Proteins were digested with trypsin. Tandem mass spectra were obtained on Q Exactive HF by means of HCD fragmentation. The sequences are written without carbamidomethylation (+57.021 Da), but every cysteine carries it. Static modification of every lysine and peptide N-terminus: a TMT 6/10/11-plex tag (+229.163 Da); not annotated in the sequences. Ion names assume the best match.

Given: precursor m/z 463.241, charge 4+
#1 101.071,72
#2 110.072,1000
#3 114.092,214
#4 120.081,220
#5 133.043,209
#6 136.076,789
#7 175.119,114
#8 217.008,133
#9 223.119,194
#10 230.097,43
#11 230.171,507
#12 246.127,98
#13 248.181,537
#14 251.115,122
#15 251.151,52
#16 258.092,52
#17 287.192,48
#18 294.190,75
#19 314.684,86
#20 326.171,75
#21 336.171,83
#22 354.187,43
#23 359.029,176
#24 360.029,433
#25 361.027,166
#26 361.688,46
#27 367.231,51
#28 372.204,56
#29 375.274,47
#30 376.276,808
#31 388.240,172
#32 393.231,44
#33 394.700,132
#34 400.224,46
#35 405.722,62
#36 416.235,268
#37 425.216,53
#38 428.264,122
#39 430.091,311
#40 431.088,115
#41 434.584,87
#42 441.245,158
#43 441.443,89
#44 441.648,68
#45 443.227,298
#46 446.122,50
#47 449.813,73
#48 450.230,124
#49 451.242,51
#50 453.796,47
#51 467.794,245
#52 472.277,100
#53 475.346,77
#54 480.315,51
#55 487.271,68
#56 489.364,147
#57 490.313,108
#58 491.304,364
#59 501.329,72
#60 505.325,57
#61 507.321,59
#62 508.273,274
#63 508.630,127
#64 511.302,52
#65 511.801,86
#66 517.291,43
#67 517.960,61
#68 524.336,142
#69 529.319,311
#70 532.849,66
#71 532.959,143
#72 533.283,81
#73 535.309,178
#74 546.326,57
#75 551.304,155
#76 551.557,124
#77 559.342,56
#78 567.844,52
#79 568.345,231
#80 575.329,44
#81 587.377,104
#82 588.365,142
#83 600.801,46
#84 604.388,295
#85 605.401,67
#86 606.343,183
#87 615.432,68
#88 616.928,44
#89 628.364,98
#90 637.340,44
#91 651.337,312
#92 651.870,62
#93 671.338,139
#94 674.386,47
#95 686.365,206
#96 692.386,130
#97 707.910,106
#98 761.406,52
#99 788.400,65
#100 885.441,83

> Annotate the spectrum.
376.276 y1 +K | 491.304 y2 +D | 628.364 y3 +H | 314.684 y3^2 | 788.400 y4 +C | 394.700 y4^2 | 885.441 y5 +P | 443.227 y5^2 | 287.192 b1 +G | 416.235 b2 +E | 529.319 b3 +L | 692.386 b4 +Y | 388.240 a2 | 501.329 a3 | 110.072 imm. H | 133.043 imm. C(cam) | 136.076 imm. Y | 230.171 cleaved tag

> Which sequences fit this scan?
GELYCLPCHDK
Confidence: very high
Alternative assignments: none

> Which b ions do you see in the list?
b1, b2, b3 and b4.